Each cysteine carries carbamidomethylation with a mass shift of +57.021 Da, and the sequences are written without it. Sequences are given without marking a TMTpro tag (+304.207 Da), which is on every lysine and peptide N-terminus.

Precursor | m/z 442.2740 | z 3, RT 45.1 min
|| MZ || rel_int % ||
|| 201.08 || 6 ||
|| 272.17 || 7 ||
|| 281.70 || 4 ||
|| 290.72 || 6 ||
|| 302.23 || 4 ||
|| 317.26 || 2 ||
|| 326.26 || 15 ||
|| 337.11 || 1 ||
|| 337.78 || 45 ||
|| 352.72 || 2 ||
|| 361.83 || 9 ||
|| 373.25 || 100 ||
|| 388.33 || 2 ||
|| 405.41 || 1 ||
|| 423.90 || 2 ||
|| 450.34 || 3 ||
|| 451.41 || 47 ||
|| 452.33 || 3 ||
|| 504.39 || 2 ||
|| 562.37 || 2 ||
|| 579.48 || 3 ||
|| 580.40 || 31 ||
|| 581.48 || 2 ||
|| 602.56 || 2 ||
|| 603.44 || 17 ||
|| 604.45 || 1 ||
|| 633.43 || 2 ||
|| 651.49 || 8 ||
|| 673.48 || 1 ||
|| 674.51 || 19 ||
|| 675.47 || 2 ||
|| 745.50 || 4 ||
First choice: GAAVAAEK
P(correct): 99%
Molecular formula: C46[13C]14H103N11[15N]4O17
Precursor mass error: -0.4 ppm
Bond coverage: 5 of 7
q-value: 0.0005
Neutral mass: 1323.800 Da
Stretches of unproven order: G1-A3
Assigned peaks: 373.25 -> b6^2; 451.41 -> y1; 337.78 -> b5^2; 580.40 -> y2; 674.51 -> b5; 603.44 -> b4; 326.26 -> y3^2; 361.83 -> y4^2; 651.49 -> y3; 290.72 -> y2^2; 302.23 -> b4^2; 745.50 -> b6; 452.33 -> y1 isotope; 504.39 -> b3; 581.48 -> y2 isotope; 675.47 -> b5 isotope; 562.37 -> y2-H2O; 604.45 -> b4 isotope

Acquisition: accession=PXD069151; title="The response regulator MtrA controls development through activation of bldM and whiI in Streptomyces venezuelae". The sample was taken from Streptomyces venezuelae. Recorded for this sample: strain: NRRL B-65442; material: mycelium from agar colonies; time: 5 days; mixed channels: wild type and mtrA deletion, each on MYM agar and R2YE agar; genome: NZ_CP018074.1. Protein digestion was performed with trypsin. Acquired on Orbitrap Eclipse with CID. Fragment masses are of low resolution, good to about 0.5 m/z.